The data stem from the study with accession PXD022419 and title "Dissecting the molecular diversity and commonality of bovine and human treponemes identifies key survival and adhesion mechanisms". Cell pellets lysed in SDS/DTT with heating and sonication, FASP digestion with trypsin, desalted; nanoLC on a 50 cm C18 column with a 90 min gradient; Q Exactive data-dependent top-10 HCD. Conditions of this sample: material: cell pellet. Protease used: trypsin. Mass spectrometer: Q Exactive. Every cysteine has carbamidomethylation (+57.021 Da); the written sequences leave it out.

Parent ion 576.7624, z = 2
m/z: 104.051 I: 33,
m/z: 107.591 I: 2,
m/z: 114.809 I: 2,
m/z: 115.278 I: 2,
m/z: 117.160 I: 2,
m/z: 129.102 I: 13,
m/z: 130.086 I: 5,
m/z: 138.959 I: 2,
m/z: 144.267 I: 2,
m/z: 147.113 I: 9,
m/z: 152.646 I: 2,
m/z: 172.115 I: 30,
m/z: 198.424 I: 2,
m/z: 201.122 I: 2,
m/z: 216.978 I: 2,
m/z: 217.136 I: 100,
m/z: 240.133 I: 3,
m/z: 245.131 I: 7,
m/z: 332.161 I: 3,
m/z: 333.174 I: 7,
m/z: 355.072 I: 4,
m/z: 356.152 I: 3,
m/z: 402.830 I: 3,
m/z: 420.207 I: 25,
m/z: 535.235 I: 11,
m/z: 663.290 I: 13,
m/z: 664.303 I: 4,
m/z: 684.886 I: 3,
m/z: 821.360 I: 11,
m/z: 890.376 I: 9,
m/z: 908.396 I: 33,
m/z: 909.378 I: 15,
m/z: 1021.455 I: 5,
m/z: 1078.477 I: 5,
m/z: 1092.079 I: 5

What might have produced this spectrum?
MLSGTGADSGEK (99%)

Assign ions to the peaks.
Imm-M: 104.051
y1-H2O: 129.102
y1-NH3: 130.086
y1: 147.113
int(LS): 201.122
a2: 217.136
b2: 245.131
b3: 332.161
y3: 333.174
y4: 420.207
y5: 535.235
y7: 663.290
y9: 821.360
y10-H2O: 890.376
y10: 908.396

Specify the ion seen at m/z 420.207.
The ion at m/z 420.207 is y4, corresponding to the last 4 residues (SGEK), charge 1+.

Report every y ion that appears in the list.
y1, y3, y4, y5, y7, y9 and y10.